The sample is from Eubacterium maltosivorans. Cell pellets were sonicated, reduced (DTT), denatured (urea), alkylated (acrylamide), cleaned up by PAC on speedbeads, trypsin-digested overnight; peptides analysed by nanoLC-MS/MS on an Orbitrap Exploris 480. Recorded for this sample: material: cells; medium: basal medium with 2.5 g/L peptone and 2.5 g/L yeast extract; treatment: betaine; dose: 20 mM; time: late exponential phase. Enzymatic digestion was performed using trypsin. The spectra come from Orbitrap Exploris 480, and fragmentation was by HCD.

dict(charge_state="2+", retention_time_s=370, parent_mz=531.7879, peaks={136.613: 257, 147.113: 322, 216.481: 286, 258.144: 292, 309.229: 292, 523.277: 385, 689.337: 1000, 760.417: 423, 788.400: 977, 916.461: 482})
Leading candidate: GRFEAQVQK (confidence 90%)
Modified residues: none
Explained intensity: 73%
Bond coverage: 3 of 8
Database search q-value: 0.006
Organism: Eubacterium maltosivorans
Precursor neutral mass: 1061.561 Da
Peak annotations:
m/z 689.337: b6+
m/z 788.400: b7+
m/z 916.461: b8+
m/z 523.277: p-NH3++
m/z 147.113: y1+
m/z 258.144: y2-NH3+